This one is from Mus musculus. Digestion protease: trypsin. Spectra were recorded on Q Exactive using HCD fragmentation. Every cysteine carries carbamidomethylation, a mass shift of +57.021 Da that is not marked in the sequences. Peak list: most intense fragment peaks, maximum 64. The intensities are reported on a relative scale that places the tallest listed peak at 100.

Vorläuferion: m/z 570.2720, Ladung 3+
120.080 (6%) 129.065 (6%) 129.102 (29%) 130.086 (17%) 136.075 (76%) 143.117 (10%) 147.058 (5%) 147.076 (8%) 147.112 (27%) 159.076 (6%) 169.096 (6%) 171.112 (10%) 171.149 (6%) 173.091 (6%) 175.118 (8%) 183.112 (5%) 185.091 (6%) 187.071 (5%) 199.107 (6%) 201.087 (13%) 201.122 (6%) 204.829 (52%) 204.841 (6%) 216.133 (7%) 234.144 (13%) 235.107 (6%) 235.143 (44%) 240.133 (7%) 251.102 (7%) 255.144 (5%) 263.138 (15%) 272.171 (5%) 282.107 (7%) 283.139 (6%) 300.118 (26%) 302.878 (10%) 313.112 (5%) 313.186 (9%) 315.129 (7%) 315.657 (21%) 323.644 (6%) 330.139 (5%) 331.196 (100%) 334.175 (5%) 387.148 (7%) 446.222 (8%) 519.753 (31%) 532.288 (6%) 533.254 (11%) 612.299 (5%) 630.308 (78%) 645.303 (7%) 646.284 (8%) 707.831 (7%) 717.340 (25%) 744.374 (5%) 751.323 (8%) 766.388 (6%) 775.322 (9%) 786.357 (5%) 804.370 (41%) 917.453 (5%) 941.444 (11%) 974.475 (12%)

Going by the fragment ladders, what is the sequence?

Precursor m/z 570.2720, charge 3+, neutral mass 1707.794 Da.

y ladder (C-terminus first), start = water + proton (19.018):
y1 147.112: +128.094 = K
y2 234.144: +87.032 = S
y3 331.196: +97.052 = P
y4 446.222: +115.026 = D
y5 533.254: +87.032 = S
y6 630.308: +97.054 = P
y7 717.340: +87.032 = S
y8 804.370: +87.030 = S
y9 917.453: +113.083 = L/I
y10 974.475: +57.022 = G
What remains between the final y ion and the whole peptide (MH+)? 734.33 = a stretch that the mass alone does not identify

The b ions, taken from the N-terminus, build up from a proton (1.007):
b2 263.138: +262.131 = a gap that may be V + Y (this step gives no order)
b3 334.175: +71.037 = A

b 334.175 plus y 974.475 differs from the neutral mass plus two protons by 401.16 = a stretch that the mass alone does not identify

Combined: [262.131 Da]A[401.16 Da]GLSSPSDPSK. These steps give only the mass of each gap. Mass does not tell L from I, so L stands for either.

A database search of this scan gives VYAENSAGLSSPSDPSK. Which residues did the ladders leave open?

VY accounts for the 262.131 gap (calc. 262.132).
ENSA accounts for the 401.16 gap (calc. 401.155).
Total: 1707.795 Da calculated, 1707.794 Da from the precursor.

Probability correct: 99%
Peaks accounted for:
129.07 → int AG
129.10 → y_1-18
130.09 → y_1-17
136.08 → Imm-Y
143.12 → int GL-28
147.11 → y_1
159.08 → int SA
171.11 → int GL
173.09 → int AE-28
183.11 → int LS-18
185.09 → int SP
201.09 → int AE
201.12 → int LS
216.13 → y_2-18
234.14 → y_2
235.11 → int YA
235.14 → a_2
263.14 → b_2
282.11 → int PSD-18
300.12 → int PSD
313.19 → y_3-18
315.13 → int AEN
315.66 → y_6^2
330.14 → int NSAG
331.20 → y_3
334.18 → b_3
387.15 → int SPSD
446.22 → y_4
533.25 → y_5
612.30 → y_6-18
630.31 → y_6
646.28 → b_6-18
717.34 → y_7
775.32 → b_8-17
786.36 → y_8-18
804.37 → y_8
917.45 → y_9
974.48 → y_10